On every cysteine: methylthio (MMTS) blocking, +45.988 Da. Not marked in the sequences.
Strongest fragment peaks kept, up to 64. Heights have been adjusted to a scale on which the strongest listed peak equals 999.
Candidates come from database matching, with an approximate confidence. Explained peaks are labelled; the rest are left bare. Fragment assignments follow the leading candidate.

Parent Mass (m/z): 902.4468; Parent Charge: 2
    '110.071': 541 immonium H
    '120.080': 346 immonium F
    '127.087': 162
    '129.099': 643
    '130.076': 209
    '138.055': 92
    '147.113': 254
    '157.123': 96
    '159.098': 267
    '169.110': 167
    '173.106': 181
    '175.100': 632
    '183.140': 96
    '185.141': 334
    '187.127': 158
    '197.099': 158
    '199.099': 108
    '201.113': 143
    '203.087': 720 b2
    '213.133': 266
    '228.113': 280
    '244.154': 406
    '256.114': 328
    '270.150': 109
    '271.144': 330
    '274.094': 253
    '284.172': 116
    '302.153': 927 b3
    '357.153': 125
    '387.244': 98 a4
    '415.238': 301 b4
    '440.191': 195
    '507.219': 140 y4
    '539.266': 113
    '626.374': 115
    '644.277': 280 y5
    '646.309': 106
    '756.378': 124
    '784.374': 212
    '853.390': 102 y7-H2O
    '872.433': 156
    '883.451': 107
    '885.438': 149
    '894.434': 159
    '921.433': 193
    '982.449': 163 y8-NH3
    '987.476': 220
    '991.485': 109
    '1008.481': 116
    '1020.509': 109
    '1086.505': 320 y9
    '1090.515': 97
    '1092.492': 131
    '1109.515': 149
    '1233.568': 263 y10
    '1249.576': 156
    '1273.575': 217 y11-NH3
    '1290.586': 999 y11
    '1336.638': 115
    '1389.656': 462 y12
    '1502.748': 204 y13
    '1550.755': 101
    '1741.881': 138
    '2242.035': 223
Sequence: AMVLVGFSQNLHHSTY
Assignment confidence: 99%
Not ruled out: -
PTMs: none
Elemental formula: C81H122N22O23S
Explained intensity: 40%
Bond coverage: 8 of 15
Observed mass: 1802.879 Da
Cleavage: one end was not made by the enzyme
Residues the ladder does not order: A1-M2, S8-L11, H13-Y16

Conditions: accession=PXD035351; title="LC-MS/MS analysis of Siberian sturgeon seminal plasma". The analysed material came from Acipenser baerii. Sample details: material: seminal plasma; treatment: LH-RH injection. The proteins had been digested by trypsin. The instrument in this experiment was Orbitrap Exploris 480.